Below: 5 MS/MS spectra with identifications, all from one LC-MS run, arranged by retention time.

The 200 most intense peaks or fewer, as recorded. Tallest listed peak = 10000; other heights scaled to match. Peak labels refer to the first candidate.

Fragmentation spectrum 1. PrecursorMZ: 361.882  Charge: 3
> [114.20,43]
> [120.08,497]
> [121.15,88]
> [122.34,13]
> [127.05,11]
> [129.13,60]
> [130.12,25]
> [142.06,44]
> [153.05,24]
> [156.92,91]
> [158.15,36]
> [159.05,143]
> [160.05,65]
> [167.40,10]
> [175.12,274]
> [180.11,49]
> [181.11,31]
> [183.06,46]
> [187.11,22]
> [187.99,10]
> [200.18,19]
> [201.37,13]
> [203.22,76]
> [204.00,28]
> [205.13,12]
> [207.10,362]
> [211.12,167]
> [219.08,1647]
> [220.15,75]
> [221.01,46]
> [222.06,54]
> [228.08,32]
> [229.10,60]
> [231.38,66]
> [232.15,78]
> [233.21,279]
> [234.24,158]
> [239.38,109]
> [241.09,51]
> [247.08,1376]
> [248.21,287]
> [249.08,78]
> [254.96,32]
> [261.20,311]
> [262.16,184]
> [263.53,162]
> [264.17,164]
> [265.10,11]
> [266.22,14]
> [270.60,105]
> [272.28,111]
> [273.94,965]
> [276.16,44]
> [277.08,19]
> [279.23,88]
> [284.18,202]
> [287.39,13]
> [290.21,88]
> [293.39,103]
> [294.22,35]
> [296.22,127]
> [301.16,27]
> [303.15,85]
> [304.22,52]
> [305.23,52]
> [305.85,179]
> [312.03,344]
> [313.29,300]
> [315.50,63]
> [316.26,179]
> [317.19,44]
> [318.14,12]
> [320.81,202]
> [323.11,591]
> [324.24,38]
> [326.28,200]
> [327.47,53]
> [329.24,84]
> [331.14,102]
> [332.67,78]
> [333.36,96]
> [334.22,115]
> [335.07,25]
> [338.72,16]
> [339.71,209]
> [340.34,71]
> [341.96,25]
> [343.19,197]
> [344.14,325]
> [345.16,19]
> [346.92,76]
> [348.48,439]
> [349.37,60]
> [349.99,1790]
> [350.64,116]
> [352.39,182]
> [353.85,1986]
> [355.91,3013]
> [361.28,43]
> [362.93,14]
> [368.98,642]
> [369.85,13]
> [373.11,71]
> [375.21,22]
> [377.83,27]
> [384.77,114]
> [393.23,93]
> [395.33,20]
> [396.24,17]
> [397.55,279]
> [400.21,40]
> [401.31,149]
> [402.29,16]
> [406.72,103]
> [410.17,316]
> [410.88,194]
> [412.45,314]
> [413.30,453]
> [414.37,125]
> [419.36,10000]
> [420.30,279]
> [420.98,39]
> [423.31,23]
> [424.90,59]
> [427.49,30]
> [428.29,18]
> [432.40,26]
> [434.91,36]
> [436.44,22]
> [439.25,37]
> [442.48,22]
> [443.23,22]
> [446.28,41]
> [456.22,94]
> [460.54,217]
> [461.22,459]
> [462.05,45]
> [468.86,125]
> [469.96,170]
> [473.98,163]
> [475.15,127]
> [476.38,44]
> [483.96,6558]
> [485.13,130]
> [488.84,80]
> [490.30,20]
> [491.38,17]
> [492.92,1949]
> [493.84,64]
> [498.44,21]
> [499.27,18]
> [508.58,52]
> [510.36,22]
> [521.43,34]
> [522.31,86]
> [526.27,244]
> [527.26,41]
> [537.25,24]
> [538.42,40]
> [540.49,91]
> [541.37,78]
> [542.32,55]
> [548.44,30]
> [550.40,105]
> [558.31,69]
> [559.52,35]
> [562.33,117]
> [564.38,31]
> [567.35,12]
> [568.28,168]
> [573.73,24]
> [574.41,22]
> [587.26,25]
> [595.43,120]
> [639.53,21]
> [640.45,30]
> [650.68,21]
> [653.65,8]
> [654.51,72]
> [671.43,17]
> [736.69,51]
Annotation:
- y1 +R, 175.12
- y3 +TH, 413.30
- y3++, 207.10
- y4 +L, 526.27
- y6++ +PL, 368.98
- y7++ +T, 419.36
- y8++ +F, 492.92
- b2 +VF, 247.08
- y7-H2O+++, 273.94
- y8-H2O++, 483.96
- a2, 219.08
- parent-H2O+++, 355.91
- imm F, 120.08
- y3 M+1, 414.37
- y4 M+1, 527.26
Ranking:
  VFTPLLTHR	very high

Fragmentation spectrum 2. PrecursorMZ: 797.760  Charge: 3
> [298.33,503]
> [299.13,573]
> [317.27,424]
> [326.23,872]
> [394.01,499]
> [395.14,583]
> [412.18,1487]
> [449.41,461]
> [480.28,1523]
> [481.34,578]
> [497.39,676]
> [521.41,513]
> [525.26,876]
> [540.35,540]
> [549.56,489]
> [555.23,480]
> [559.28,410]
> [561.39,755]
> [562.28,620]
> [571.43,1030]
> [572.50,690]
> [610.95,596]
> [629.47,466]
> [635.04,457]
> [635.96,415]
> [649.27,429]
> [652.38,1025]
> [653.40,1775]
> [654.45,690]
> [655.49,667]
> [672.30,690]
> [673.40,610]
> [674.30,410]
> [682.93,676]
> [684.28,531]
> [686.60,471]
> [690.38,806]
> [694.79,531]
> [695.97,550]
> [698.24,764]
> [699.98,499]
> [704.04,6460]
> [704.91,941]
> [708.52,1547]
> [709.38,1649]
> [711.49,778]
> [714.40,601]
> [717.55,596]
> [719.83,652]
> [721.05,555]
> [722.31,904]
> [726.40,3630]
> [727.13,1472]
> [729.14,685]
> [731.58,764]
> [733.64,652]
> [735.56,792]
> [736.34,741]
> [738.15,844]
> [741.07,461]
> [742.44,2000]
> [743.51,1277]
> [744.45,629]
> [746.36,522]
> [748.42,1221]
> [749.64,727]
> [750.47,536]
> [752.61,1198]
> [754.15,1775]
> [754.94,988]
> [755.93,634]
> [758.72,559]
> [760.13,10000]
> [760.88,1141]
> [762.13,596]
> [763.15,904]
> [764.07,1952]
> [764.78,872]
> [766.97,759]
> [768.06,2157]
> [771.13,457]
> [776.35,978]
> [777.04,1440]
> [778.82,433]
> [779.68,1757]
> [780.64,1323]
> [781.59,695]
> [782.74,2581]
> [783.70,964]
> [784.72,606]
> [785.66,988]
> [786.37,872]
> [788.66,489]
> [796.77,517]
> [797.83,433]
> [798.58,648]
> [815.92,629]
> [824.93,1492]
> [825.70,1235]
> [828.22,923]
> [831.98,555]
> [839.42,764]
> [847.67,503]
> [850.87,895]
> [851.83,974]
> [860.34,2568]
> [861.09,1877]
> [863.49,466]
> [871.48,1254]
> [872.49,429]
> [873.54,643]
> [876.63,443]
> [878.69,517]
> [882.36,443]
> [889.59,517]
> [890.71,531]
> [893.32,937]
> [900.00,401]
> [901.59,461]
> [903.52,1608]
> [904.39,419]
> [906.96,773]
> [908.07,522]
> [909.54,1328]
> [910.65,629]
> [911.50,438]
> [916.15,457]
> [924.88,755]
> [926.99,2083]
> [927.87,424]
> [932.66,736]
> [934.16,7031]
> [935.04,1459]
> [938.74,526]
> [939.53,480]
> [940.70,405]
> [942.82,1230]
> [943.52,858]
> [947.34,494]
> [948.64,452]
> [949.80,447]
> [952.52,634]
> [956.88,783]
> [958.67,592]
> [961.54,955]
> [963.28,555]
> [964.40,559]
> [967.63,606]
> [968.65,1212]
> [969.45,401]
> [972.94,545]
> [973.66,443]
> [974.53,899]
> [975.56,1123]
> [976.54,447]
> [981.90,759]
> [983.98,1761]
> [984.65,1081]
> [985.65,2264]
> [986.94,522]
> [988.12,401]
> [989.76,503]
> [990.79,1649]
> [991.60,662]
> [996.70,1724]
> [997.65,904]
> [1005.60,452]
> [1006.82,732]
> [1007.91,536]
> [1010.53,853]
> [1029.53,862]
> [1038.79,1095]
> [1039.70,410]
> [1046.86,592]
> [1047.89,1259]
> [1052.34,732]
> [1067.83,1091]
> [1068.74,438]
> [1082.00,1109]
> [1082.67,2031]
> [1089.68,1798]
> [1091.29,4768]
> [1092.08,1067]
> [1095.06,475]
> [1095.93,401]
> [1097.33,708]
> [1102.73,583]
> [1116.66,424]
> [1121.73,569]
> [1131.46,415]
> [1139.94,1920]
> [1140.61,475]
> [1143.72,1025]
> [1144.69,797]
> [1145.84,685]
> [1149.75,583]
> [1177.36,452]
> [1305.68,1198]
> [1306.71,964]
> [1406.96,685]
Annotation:
- y3 +LGK, 317.27
- y4 +Y, 480.28
- y6 +YV, 742.44
- y7 +E, 871.48
- y8 +L, 984.65
- y11 +PSH, 1305.68
- y11++, 653.40
- y12++ +T, 704.04
- y14++ +LE, 824.93
- y15++ +A, 860.34
- y16++ +F, 934.16
- y17++ +L, 990.79
- y18++ +N, 1047.89
- y19++ +S, 1091.29
- y20++ +P, 1139.94
- b4, 412.18
- b5 +L, 525.26
- b6 +F, 672.30
- b9 +ALE, 985.65
- b14++, 760.88
- b7-NH3, 726.40
- y4 M+1, 481.34
- y7 M+1, 872.49
- y11 M+1, 1306.71
Ranking:
  LPSNLFALETPSHLEYVYLGK	very high

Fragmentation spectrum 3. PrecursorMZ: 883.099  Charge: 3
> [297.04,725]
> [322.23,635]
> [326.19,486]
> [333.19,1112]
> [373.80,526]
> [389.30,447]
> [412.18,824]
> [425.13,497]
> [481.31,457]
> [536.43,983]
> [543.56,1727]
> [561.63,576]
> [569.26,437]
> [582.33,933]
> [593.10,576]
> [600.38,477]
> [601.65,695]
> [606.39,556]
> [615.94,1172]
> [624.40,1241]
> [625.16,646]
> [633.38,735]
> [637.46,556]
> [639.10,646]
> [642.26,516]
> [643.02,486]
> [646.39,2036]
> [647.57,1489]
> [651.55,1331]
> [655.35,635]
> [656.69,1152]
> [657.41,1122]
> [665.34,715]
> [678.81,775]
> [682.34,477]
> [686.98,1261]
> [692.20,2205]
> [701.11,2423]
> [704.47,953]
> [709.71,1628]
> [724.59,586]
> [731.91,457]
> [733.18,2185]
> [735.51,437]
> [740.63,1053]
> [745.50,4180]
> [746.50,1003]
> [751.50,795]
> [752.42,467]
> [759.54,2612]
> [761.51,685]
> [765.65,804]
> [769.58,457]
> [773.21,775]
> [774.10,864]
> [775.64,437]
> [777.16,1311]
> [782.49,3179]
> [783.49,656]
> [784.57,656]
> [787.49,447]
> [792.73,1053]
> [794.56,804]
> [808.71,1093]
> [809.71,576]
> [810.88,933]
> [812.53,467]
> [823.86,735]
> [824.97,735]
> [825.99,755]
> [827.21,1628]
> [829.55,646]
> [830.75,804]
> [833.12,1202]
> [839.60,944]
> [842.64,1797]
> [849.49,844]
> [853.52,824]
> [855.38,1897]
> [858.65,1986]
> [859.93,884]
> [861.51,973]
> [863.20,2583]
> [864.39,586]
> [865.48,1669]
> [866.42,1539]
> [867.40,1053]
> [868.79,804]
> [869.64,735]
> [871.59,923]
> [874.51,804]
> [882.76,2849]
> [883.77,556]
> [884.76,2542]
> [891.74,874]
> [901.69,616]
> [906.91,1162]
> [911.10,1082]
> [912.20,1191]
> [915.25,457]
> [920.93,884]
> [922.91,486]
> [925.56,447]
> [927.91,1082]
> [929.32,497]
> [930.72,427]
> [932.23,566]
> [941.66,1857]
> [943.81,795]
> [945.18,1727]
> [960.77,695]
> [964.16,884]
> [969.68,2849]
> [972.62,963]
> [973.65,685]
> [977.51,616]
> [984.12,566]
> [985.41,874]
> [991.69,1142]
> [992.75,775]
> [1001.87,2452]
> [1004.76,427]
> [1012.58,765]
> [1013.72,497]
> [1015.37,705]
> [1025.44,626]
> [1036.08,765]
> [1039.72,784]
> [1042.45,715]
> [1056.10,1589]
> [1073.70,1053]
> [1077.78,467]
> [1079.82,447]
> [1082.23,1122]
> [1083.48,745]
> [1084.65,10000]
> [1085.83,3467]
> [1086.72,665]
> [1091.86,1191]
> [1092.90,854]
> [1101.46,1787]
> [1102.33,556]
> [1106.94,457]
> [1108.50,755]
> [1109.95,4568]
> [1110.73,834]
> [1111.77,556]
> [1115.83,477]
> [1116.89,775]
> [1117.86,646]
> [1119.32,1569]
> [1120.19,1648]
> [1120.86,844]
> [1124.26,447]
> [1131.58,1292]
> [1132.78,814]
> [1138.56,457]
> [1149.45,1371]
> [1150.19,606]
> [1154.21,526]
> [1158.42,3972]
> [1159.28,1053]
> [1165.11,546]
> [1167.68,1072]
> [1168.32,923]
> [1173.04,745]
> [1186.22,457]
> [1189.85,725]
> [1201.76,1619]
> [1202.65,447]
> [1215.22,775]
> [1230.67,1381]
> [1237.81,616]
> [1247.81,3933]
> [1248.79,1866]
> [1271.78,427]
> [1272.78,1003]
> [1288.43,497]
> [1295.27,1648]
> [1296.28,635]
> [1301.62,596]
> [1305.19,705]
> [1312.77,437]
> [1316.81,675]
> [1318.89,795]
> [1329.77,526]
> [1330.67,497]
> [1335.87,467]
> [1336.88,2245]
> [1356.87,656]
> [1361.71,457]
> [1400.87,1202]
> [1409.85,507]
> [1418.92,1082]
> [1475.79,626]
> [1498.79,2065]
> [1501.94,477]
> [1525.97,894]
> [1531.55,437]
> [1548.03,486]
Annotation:
- y3 +SAR, 333.19
- y6 +EAL, 646.39
- y7 +L, 759.54
- y8 +V, 858.65
- y10 +PE, 1084.65
- y11 +Y, 1247.81
- y11++, 624.40
- y13++ +VA, 709.71
- y17++, 972.62
- b9, 1131.58
- b11 +VV, 1329.77
- b13++ +AY, 782.49
- b16++ +PEV, 945.18
- b20++, 1158.42
- y21++ or b21++, 1201.76
- b10 or y11-NH3, 1230.67
- y10 M+1, 1085.83
- y11 M+1, 1248.79
- b11 M+1, 1330.67
Ranking:
  NMHYGTTYYVVAYPEVLEALSAR	very high

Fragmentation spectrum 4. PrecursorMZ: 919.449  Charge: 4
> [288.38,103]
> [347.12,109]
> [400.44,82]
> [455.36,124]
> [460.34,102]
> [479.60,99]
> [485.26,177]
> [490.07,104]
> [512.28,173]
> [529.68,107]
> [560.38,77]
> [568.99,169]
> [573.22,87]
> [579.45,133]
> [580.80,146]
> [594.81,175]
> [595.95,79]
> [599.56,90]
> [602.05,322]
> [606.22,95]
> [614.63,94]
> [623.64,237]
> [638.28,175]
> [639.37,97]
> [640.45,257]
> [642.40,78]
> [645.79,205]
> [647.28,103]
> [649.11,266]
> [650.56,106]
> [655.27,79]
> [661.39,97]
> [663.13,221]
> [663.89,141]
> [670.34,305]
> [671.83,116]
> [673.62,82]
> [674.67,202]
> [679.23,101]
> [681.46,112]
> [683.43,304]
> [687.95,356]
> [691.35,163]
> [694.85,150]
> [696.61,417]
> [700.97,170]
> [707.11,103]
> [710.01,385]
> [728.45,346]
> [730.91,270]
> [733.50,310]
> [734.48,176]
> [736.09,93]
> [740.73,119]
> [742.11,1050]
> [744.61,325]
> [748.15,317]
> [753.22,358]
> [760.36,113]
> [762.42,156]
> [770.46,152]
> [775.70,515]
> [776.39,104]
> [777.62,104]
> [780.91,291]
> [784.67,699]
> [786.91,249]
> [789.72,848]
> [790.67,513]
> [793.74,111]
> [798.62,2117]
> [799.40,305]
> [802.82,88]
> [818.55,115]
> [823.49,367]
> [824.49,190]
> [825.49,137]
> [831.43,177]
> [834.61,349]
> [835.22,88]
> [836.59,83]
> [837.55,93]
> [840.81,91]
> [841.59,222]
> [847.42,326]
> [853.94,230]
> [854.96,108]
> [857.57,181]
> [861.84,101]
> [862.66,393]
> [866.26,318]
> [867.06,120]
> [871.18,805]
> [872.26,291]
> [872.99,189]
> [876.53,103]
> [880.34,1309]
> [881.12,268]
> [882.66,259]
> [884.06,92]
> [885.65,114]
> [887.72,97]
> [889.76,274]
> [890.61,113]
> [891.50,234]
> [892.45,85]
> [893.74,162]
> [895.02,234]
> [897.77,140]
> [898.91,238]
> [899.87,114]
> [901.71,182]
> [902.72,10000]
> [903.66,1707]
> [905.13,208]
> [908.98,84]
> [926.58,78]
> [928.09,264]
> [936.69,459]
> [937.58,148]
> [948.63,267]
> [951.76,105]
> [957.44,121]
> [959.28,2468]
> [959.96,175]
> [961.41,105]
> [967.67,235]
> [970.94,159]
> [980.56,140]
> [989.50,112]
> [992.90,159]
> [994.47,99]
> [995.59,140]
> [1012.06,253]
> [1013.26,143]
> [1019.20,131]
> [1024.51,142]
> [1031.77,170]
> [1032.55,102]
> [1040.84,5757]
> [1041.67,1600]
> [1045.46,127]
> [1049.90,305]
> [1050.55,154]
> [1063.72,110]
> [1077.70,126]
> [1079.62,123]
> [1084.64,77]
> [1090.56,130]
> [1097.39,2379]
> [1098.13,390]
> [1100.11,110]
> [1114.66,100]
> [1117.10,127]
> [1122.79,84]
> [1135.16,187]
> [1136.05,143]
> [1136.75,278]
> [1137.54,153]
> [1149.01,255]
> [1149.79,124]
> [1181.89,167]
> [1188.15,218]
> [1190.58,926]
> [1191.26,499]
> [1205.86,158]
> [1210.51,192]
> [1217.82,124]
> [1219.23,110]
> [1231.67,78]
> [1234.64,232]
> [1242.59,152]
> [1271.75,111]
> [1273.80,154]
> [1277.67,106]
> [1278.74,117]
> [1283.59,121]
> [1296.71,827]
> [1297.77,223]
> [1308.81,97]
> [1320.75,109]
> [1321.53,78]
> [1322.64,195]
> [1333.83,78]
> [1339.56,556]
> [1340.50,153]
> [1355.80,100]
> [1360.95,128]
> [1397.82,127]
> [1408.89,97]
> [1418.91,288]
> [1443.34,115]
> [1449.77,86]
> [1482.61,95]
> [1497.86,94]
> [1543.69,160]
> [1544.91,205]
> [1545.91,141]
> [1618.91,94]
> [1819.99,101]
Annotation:
- y15++, 853.94
- y16++ +P, 902.72
- y17++ +L, 959.28
- y18++ +Y, 1040.84
- y19++ +L, 1097.39
- b10, 1136.75
- b11 +C[Carbamidomethyl], 1296.71
- b12++ +W, 742.11
- b13++ +L, 798.62
- b14++ +Y, 880.34
- b15++ +L, 936.69
- b21++, 1234.64
- b14-H2O++, 871.18
- y13++ or b13-H2O++, 789.72
- y10-NH3 or y20++, 1190.58
- b11 M+1, 1297.77
Ranking:
  TGIQELGHNWC[Carbamidomethyl]WLYLPGAEELGINREVYDNK	high

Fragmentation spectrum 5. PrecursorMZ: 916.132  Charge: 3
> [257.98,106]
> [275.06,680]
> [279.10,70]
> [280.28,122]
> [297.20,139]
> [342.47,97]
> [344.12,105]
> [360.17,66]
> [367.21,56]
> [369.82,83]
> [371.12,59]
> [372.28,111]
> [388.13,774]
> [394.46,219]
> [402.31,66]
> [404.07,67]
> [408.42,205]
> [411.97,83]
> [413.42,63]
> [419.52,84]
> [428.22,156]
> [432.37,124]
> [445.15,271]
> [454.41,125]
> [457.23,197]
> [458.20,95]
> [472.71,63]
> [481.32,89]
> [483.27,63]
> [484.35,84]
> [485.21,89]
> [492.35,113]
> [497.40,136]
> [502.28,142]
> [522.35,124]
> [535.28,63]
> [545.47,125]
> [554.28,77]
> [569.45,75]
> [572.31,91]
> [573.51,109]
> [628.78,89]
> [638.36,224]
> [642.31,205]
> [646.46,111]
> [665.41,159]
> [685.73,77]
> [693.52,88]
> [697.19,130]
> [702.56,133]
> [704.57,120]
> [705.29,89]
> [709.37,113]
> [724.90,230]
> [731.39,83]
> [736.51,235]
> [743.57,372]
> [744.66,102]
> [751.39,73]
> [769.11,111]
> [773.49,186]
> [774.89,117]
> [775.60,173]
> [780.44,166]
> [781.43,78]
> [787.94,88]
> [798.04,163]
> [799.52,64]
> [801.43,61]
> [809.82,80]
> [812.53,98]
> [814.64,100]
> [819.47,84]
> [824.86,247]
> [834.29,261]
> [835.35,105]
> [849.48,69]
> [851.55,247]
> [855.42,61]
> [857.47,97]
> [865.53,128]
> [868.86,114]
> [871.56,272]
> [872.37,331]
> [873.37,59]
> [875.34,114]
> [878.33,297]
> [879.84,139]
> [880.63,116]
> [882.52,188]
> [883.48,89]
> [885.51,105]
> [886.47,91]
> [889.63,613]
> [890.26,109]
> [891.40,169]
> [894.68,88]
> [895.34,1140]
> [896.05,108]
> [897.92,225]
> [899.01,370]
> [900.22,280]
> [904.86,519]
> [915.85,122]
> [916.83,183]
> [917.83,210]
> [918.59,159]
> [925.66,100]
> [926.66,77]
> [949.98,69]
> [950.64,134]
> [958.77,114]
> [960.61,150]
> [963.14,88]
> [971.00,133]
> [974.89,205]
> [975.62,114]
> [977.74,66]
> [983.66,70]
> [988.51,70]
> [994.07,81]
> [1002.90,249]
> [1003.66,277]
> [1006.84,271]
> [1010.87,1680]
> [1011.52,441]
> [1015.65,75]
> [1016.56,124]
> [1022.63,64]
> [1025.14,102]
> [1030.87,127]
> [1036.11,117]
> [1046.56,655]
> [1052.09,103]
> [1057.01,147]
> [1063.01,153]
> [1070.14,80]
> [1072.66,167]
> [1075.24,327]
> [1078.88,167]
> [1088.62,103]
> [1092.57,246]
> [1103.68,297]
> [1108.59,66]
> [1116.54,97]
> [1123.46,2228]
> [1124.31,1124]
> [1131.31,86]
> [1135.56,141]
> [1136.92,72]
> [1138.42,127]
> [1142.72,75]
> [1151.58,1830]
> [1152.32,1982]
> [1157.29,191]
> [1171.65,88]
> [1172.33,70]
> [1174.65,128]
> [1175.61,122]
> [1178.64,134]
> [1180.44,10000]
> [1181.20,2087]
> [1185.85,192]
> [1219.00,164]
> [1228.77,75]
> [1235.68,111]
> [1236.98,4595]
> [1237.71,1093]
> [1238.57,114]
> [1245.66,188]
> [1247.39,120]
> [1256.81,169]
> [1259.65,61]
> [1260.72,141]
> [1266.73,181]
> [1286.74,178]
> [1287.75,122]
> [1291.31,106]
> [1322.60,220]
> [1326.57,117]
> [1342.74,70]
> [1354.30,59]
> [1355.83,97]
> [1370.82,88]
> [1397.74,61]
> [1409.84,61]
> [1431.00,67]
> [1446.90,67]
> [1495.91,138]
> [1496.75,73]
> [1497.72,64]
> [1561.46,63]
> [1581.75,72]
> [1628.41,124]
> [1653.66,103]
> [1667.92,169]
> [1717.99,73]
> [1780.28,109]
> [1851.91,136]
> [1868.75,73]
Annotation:
- y5, 642.31
- y9, 1103.68
- y18++, 974.89
- y19++ +A, 1010.87
- y22++ +PGA, 1123.46
- y23++ +G, 1151.58
- y24++ +G, 1180.44
- y25++ +L, 1236.98
- y26+++ +C[Carbamidomethyl], 878.33
- b2 +NC[Carbamidomethyl], 275.06
- b3 +L, 388.13
- b4 +G, 445.15
- b7-H2O, 638.36
- b23-H2O++, 1092.57
Ranking:
  NC[Carbamidomethyl]LGGPGAAVALAVSYAASMGWPLREK	very high

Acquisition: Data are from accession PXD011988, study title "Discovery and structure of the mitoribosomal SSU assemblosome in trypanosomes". The sample under study is from Trypanosoma brucei brucei TREU927. The sample: strain: TREU927; material: affinity-purified mitoribosomal small subunit assembly intermediate. The digestion used trypsin. Data were collected on LTQ Orbitrap Elite. The fragment scans are low resolution (about ±0.5 m/z).